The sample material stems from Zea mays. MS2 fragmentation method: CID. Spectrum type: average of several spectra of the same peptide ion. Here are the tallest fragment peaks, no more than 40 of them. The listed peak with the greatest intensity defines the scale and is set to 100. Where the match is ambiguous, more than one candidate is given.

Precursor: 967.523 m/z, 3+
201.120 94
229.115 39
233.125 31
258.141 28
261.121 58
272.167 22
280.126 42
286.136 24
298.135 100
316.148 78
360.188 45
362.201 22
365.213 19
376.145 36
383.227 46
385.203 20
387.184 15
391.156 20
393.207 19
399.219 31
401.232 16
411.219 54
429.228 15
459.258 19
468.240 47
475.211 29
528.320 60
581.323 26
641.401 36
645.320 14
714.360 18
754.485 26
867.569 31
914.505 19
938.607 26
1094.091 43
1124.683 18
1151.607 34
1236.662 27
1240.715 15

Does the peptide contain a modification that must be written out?
No, nothing to report.

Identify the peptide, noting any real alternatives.
EVSIGIDPYVVFQDVDWALLIGAKPR (99%)

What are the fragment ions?
ion	m/z
a2	201.120
b2	229.115
internal PY-CO	233.125
internal SIG	258.141
internal PY	261.121
y2	272.167
internal GID	286.136
b3-H2O	298.135
b3	316.148
internal PYV	360.188
internal YVV	362.201
internal DPY	376.145
internal FQD	391.156
internal IGID	399.219
a4	401.232
b4-H2O	411.219
b4	429.228
internal PYVV	459.258
b5-H2O	468.240
internal DPYV	475.211
y5	528.320
b6-H2O	581.323
y6	641.401
b7	714.360
y7	754.485
y8	867.569
y16(2+)	914.505
y9	938.607
y19(2+)	1094.091
y10	1124.683
y20(2+)	1151.607
y22(2+)	1236.662

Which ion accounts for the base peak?
Assignment for m/z 298.135: b3-H2O, i.e. the first 3 residues (EVS), charge 1+ after loss of water.

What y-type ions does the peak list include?
y2, y5, y6, y7, y8, y9, y10, y16, y19, y20 and y22.

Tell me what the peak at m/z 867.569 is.
m/z 867.569 is assigned as y8, that is, the last 8 residues (LLIGAKPR), charge 1+.